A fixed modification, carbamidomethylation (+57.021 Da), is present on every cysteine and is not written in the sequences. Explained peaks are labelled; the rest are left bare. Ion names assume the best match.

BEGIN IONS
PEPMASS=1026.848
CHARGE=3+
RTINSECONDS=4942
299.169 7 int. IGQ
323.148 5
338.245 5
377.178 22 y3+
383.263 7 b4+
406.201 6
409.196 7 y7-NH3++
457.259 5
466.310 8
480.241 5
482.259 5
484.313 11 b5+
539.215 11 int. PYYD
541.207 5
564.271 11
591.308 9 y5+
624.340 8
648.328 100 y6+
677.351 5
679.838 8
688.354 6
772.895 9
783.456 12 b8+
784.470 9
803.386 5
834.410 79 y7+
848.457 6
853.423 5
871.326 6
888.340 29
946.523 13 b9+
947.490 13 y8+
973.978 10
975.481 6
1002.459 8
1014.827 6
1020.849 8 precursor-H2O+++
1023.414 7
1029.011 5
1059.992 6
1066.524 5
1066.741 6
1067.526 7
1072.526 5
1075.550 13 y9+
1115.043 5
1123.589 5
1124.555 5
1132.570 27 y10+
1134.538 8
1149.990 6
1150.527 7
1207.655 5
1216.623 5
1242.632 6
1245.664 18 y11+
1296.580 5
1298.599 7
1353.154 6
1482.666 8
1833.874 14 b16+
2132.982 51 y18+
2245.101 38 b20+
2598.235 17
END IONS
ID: LGLVTPTTYPYYDGYEIGQIWGLTSDR (confidence 0.90)
Elemental formula: C143H208N32O44
Monoisotopic mass: 3077.5022 Da
Backbone bonds with an ion: 12 of 26
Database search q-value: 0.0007
Termini: one end was not made by the enzyme
Stretches of unproven order: L1-V4, P6-T8, P10-E16, L23-T24, S25-R27

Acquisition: The sample was prepared from Flavobacterium johnsoniae. Sample conditions: medium: CYE medium. Proteins were proteolysed with trypsin. The spectra were recorded on timsTOF Pro.